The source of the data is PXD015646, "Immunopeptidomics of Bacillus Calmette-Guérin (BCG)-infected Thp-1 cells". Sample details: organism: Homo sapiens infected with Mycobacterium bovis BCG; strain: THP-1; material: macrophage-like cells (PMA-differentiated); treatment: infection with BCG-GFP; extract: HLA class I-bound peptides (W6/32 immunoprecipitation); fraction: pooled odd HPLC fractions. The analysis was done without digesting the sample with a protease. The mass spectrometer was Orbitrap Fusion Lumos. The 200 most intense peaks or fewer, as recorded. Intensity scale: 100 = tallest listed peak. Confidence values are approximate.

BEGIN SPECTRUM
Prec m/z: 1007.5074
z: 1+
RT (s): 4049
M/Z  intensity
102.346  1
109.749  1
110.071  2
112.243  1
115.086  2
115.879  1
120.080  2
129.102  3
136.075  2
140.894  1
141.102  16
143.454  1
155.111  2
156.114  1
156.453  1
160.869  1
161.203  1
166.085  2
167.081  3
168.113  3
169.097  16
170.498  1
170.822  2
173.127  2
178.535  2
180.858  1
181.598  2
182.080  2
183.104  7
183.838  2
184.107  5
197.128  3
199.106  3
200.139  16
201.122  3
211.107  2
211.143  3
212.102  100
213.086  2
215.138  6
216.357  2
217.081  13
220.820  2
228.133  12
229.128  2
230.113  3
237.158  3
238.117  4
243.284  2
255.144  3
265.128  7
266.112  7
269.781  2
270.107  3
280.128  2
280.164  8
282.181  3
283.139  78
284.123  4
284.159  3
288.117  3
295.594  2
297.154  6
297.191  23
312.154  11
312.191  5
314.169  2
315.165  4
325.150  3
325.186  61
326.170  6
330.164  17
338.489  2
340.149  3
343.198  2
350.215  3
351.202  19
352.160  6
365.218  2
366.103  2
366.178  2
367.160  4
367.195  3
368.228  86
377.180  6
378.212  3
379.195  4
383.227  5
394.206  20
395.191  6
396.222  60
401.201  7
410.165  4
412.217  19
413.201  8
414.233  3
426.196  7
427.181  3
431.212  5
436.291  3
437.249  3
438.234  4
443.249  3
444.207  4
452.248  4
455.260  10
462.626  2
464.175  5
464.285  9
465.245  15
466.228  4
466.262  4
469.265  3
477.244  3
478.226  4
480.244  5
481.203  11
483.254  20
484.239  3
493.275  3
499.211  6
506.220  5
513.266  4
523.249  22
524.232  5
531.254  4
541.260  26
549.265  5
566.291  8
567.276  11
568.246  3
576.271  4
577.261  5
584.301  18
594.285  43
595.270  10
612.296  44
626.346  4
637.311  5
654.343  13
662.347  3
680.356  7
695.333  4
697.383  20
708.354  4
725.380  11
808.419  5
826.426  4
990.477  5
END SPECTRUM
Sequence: APNISEITY
Assignment confidence: 0.99
Elemental formula: C45H70N10O16
Monoisotopic mass: 1006.4971 Da
Matched intensity: 52%
Bonds covered: 7 of 8
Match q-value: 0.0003
Protein match: SLAM family member 8 (SLAMF8, Q9P0V8)
Protein positions: 154-162
Observed mass: 1006.500 Da
Stretches of unproven order: A1-P2
Peaks accounted for:
* 136.075 = imm Y
* 141.102 = a2
* 169.097 = b2
* 182.080 = y1
* 255.144 = a3
* 283.139 = b3
* 297.154 = int(NIS-H2O)
* 312.154 = int(ISE-H2O)
* 315.165 = int(NIS)
* 325.186 = int(PNI)
* 330.164 = int(ISE)
* 368.228 = a4
* 378.212 = b4-H2O
* 379.195 = b4-NH3
* 396.222 = b4
* 412.217 = int(PNIS)
* 431.212 = int(SEIT)
* 443.249 = int(ISEI)
* 444.207 = int(NISE)
* 455.260 = a5
* 465.245 = b5-H2O
* 466.228 = b5-NH3
* 483.254 = b5
* 541.260 = int(PNISE)
* 584.301 = a6
* 594.285 = b6-H2O
* 595.270 = b6-NH3
* 612.296 = b6
* 654.343 = int(PNISEI)
* 697.383 = a7
* 708.354 = b7-NH3
* 725.380 = b7
* 808.419 = b8-H2O
* 826.426 = b8
* 990.477 = precursor-NH3